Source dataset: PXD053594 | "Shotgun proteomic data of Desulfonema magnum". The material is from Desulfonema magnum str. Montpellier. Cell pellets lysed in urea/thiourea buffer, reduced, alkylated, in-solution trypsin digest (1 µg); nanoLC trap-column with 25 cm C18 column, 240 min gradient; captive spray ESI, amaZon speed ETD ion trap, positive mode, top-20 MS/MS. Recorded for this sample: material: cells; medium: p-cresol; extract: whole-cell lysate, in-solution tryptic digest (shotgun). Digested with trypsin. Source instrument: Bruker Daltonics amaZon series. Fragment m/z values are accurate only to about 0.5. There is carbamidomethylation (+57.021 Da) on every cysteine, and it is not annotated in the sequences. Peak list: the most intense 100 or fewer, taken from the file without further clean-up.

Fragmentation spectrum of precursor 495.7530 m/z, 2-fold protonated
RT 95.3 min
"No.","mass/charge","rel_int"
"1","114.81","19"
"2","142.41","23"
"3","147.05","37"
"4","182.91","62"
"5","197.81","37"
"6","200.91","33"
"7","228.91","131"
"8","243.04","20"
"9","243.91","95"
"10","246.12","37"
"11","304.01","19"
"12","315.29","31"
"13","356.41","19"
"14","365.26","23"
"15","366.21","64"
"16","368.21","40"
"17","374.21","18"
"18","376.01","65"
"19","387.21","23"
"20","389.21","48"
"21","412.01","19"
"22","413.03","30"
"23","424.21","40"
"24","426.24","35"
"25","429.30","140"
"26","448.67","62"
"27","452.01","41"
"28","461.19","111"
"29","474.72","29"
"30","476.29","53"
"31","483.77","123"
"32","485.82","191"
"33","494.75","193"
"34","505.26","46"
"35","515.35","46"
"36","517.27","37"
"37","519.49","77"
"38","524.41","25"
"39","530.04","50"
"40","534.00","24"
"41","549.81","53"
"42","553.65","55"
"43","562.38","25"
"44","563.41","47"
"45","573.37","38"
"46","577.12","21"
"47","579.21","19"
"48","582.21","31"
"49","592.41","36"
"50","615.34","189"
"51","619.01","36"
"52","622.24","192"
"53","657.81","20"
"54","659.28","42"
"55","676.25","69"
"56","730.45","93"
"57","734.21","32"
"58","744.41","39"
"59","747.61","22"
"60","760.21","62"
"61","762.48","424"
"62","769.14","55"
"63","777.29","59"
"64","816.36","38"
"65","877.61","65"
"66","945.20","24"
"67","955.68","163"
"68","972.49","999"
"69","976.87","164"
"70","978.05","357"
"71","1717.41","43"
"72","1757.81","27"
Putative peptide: LDFWNAPK
Est. probability: 0.99
Modifications: none; Chemical formula: C48H67N11O12; Mass error: -5.7 ppm; Matched intensity: 25%; From protein: Hydroxybenzylsuccinate synthase, alpha subunit (hbsA, A0A975GTD9); Residues: 613-620; Protein's organism: Desulfonema magnum; Residues whose order the peaks leave open: L1-D2
Fragment ions: y1 = 147.05; y2 = 243.91; y3 = 315.29; y4 = 429.30; y5 = 615.34; y6 = 762.48; b2 = 228.91; b3 = 376.01; b4 = 562.38; b5 = 676.25; y6-H2O = 744.41; b5-NH3 = 659.28; b6-NH3 = 730.45; a7 = 816.36